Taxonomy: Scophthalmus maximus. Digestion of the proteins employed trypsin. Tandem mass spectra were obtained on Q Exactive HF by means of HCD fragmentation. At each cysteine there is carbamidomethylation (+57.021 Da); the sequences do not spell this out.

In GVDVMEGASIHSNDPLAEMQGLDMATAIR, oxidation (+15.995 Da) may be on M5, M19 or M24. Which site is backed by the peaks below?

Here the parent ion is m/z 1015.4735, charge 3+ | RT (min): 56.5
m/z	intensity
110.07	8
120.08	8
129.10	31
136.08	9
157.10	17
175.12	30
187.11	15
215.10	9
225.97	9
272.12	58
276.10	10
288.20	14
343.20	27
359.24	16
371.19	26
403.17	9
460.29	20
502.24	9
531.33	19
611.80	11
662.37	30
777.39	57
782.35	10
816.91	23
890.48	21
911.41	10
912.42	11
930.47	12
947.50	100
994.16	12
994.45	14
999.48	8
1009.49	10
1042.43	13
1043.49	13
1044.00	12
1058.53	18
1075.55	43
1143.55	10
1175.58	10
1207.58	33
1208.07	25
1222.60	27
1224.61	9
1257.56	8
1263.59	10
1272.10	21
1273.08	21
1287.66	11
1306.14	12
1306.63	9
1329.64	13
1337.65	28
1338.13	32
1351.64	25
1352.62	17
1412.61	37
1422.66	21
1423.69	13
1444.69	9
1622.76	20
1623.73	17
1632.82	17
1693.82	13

The position is M19, as in GVDVMEGASIHSNDPLAEM[+15.9949]QGLDMATAIR. The assignment to M19 agrees with y_7 at 777.39, y_9 at 947.50 and y_10 at 1075.55, while the assignment to M24 does not. M19 fits y_23^2 at 1207.58, y_11 at 1222.60 and b_14 at 1412.61; the alternative, M5, fails to.

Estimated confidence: confident
Annotated peaks: 175.12 = y_1 | 288.20 = y_2 | 359.24 = y_3 | 460.29 = y_4 | 531.33 = y_5 | 662.37 = y_6 | 777.39 = y_7 | 890.48 = y_8 | 947.50 = y_9 | 1075.55 = y_10 | 1222.60 = y_11 | 611.80 = y_11^2 | 1351.64 = y_12 | 1422.66 = y_13 | 1632.82 = y_15 | 816.91 = y_15^2 | 1043.49 = y_19^2 | 1143.55 = y_21^2 | 1207.58 = y_23^2 | 1272.10 = y_24^2 | 1444.69 = y_27^2 | 157.10 = b_2 | 272.12 = b_3 | 371.19 = b_4 | 502.24 = b_5 | 1412.61 = b_14 | 1622.76 = b_16 | 1257.56 = b_24^2 | 930.47 = y_9-NH3 | 1058.53 = y_10-NH3 | 1175.58 = y_23-CH4SO^2 | 1263.59 = y_24-NH3^2 | 129.10 = a_2 | 343.20 = a_4 | 1009.49 = prec-H2O^3 | 187.11 = int. VD-CO | 215.10 = int. VD | 276.10 = int. M[+15.9949]Q | 110.07 = imm H